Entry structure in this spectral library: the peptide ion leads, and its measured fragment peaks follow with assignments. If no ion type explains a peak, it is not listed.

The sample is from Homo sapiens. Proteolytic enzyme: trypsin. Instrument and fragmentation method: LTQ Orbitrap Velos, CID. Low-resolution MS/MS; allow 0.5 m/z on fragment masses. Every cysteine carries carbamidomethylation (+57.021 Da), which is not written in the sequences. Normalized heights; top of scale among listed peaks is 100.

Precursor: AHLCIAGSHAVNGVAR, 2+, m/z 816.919
322.3   17 (b3)
402.4   9 (y4)
482.2   14 (b4)
516.3   24 (y5)
567.3   8 (a5)
595.4   23 (b5)
615.5   19 (y6)
656.4   9 (y13++)
666.5   28 (b6)
667.4   9 (b6 M+1)
686.5   22 (y7)
687.6   8 (y7 M+1)
713.2   100 (y14++)
723.3   14 (b7)
724.3   7 (b7 M+1)
807.9   11 (p-H2O++)
910.5   17 (y9)
947.7   8 (b9)
948.6   6 (b9 M+1)
967.6   68 (y10)
968.5   19 (y10 M+1)
1018.6   11 (b10)
1038.6   76 (y11)
1039.6   28 (y11 M+1)
1117.6   15 (b11)
1118.7   9 (b11 M+1)
1151.7   23 (y12)
1152.7   12 (y12 M+1)
1231.6   5 (b12)
1311.7   31 (y13)
1312.7   18 (y13 M+1)
1387.8   6 (b14)
1388.8   5 (b14 M+1)
1424.9   13 (y14)
1425.9   14 (y14 M+1)
P(correct): 0.99